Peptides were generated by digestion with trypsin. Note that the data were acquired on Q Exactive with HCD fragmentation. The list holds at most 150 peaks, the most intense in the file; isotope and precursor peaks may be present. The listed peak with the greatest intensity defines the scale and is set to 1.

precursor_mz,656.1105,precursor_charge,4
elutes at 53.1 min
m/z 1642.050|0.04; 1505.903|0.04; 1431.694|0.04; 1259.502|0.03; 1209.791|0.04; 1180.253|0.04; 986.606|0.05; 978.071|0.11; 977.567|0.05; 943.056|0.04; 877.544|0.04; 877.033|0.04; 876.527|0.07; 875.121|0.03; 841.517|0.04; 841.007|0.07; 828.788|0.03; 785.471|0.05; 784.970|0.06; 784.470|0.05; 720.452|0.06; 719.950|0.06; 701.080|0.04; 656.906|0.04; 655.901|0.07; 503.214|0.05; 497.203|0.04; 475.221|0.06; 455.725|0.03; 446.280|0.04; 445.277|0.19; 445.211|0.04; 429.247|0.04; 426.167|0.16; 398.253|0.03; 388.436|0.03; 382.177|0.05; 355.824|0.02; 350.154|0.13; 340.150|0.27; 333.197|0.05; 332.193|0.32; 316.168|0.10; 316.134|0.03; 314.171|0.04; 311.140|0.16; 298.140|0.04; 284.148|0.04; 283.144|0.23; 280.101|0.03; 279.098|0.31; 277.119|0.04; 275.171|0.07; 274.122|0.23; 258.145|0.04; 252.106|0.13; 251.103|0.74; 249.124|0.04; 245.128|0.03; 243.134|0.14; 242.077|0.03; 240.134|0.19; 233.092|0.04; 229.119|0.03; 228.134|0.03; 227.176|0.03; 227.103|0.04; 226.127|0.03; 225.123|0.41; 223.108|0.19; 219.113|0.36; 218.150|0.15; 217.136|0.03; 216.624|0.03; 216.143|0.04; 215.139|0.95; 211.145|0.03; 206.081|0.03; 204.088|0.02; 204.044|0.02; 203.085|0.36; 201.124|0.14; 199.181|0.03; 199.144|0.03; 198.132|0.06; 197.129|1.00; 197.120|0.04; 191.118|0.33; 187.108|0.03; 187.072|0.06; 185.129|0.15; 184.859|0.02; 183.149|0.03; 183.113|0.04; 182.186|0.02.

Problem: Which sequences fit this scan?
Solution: ELDYFAMALEKPARPFLAILGGAK (99%)

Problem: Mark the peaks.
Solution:
mz,ion
201.124,y2-NH3
215.139,a2
216.143,a2 isotope
218.150,y2
225.123,b2-H2O
226.127,b2-H2O isotope
228.134,int LGG
243.134,b2
258.145,y3-NH3
274.122,int AMA
275.171,y3
314.171,int ALE
316.168,int MAL
332.193,y4
333.197,y4 isotope
340.150,b3-H2O
350.154,int FAM
382.177,int YFA
426.167,int DYF
429.247,int PFLA
445.211,int MALE
445.277,y5
446.280,y5 isotope
497.203,int DYFA
503.214,b4-H2O
719.950,y14 2+
720.452,y14 2+ isotope
784.470,y15 2+
784.970,y15 2+ isotope
785.471,y15 2+ 2nd isotope
841.007,y16 2+
876.527,y17 2+
877.033,y17 2+ isotope
977.567,y19 2+
978.071,y19 2+ isotope
986.606,y10

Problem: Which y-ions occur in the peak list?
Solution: y2, y3, y4, y5, y10, y14, y15, y16, y17 and y19.